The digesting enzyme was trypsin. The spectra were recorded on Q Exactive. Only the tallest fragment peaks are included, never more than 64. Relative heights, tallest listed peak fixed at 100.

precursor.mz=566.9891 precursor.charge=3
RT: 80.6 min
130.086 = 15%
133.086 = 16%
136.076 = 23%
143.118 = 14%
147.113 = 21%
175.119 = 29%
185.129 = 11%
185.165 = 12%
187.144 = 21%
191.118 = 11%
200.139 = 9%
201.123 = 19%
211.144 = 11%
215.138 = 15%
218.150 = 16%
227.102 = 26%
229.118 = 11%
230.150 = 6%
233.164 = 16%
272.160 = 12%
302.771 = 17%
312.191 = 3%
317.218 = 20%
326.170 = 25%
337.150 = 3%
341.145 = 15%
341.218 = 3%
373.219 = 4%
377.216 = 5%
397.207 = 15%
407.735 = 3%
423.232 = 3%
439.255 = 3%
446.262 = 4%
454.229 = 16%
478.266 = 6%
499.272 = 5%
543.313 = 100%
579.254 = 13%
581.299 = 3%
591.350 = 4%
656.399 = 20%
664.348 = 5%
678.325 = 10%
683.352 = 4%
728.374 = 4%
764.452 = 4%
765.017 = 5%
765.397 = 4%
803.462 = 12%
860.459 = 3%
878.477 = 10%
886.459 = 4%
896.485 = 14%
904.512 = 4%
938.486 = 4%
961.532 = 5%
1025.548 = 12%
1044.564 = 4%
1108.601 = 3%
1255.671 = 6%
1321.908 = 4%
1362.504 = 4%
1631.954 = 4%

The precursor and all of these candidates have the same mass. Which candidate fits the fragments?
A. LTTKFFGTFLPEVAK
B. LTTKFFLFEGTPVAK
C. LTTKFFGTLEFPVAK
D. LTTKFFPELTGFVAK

Option A, LTTKFFGTFLPEVAK. Matched fragment ions of the b and y series: 15 for A, 8 for B, 11 for C and 8 for D.

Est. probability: 99%
Matched peaks: y1-NH3 at 130.086, y1 at 147.113, a2 at 187.144, y2-H2O at 200.139, y2-NH3 at 201.123, internal-LP at 211.144, b2 at 215.138, y2 at 218.150, internal-PE at 227.102, internal-EV at 229.118, internal-TK at 230.150, y5 2+ at 272.160, y3 at 317.218, internal-PEV at 326.170, internal-TKF at 377.216, internal-PEVA at 397.207, internal-LPEV at 439.255, y4 at 446.262, internal-TTKF at 478.266, y5 at 543.313, b5 at 591.350, y6 at 656.399, b12-NH3 2+ at 683.352, y7 at 803.462, b8-H2O at 878.477, b8 at 896.485, y8 at 904.512, y9 at 961.532, b9-H2O at 1025.548, y10 at 1108.601, y11 at 1255.671